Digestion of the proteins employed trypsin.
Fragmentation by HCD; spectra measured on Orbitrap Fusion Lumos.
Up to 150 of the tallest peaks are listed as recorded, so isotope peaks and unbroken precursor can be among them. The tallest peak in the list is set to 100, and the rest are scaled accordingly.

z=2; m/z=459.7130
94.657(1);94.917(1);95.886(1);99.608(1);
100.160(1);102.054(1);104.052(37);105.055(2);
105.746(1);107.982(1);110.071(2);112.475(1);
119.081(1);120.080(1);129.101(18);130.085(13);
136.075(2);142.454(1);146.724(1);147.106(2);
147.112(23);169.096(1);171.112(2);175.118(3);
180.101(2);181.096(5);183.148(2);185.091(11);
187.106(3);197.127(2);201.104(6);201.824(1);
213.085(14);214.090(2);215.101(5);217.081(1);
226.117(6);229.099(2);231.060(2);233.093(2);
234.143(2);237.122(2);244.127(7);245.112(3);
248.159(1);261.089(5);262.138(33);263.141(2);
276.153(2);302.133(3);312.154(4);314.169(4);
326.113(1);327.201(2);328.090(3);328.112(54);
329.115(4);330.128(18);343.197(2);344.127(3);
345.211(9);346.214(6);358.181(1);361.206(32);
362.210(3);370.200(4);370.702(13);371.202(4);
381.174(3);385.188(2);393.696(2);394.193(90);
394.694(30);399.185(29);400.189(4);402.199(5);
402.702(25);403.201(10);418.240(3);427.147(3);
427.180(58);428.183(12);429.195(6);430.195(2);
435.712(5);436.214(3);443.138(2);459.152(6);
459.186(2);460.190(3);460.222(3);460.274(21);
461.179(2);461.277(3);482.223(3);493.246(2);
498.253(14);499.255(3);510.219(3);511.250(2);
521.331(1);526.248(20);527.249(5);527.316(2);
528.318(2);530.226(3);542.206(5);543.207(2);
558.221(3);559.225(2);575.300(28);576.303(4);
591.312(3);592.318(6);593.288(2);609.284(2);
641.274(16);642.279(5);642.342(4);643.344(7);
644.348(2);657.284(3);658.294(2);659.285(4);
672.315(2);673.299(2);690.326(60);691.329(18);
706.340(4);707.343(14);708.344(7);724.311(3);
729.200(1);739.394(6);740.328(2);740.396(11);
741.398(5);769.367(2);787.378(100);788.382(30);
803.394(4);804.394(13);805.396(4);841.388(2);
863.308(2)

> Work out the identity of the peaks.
{"147.112": "y1", "262.138": "y2", "361.206": "y3", "575.300": "y5", "690.326": "y6", "787.378": "y7", "394.193": "y7^2", "229.099": "b2", "344.127": "b3", "558.221": "b5", "657.284": "b6", "129.101": "y1-18", "130.085": "y1-17", "244.127": "y2-18", "245.112": "y2-17", "343.197": "y3-18", "672.315": "y6-18", "673.299": "y6-17", "769.367": "y7-18", "385.188": "y7-18^2", "326.113": "b3-18", "201.104": "a2", "530.226": "a5", "185.091": "PD-28 internal", "187.106": "DV-28 internal", "213.085": "PD internal", "215.101": "DV internal", "231.060": "DD internal", "314.169": "DVV internal", "328.112": "PDD internal", "330.128": "DDV internal", "427.180": "PDDV internal", "429.195": "DDVV internal", "526.248": "PDDVV internal", "641.274": "PDDVVD internal", "104.052": "imm. M", "105.055": "imm. M iso1", "214.090": "PD internal iso1", "263.141": "y2 iso1", "329.115": "PDD internal iso1", "362.210": "y3 iso1", "394.694": "y7^2 iso1", "428.183": "PDDV internal iso1", "430.195": "DDVV internal iso1", "527.249": "PDDVV internal iso1", "559.225": "b5 iso1", "576.303": "y5 iso1", "642.279": "PDDVVD internal iso1", "691.329": "y6 iso1", "788.382": "y7 iso1"}

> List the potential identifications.
MPDDVVDK
Posterior probability: 99%

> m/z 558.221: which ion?
That's b5 at m/z 558.221, in other words the first 5 residues (MPDDV), charge 1+.

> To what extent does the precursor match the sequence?
-5.4 ppm, based on a calculated m/z of 459.7155.

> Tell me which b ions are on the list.
b2, b3, b5 and b6.

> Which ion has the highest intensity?
The signal at m/z 787.378 corresponds to y7, namely the last 7 residues (PDDVVDK), charge 1+.